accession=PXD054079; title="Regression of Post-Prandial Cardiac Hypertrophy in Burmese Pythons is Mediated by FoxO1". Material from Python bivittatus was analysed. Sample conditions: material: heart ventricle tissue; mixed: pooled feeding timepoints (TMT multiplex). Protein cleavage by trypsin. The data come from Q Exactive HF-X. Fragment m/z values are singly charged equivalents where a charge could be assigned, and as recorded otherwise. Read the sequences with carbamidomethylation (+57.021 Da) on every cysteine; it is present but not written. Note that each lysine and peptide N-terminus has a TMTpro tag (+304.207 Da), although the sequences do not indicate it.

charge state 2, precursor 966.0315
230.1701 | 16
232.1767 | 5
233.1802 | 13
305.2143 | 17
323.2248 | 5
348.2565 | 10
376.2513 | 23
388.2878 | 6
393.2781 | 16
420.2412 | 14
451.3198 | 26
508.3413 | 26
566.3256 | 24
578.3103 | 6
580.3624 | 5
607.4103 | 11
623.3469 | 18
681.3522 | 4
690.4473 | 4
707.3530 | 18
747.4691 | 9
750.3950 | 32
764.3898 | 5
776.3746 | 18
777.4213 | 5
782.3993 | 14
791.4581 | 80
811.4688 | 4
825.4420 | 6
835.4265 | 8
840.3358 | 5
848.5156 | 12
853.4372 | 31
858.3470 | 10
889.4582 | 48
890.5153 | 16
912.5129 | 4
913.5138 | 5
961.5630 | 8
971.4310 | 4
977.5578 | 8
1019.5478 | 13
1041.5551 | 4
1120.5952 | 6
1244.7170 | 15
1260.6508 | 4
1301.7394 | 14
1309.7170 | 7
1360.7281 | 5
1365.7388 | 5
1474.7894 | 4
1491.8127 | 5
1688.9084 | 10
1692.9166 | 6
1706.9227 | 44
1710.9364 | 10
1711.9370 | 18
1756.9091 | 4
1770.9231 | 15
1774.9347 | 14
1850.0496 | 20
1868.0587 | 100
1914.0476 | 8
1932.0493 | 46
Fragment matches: 508.3413 [y2]; 451.3198 [y1]; 566.3256 [b2]; 376.2513 [b1]; 623.3469 [b3]; 305.2143 [intact tag]; 1244.7170 [y10-CH4SO]; 1301.7394 [y11-CH4SO]; 1019.5478 [b7]; 848.5156 [y6-CH4SO]; 607.4103 [y3]; 348.2565 [a1]; 747.4691 [y5-CH4SO]; 977.5578 [y7-CH4SO]; 1120.5952 [b8]; 1365.7388 [y11]; 1491.8127 [y12-CH4SO]; 777.4213 [b5]; 811.4688 [y5]; 1260.6508 [b10-CH4SO]; 1041.5551 [y7]; 912.5129 [y6]; 690.4473 [y4-CH4SO]
Leading candidate: AW[+3.9949]GPGLETGM[+15.9949]VGK
Estimated confidence: 0.90
Modifications: oxidation to kynurenine on W2 and oxidation on M10
Formula: C73[13C]14H141N17[15N]4O25S
Calculated monoisotopic mass: 1930.0479 Da
Backbone bonds with an ion: 10 of 12
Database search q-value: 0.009
Protein's organism: Python bivittatus
Observed mass: 1930.048 Da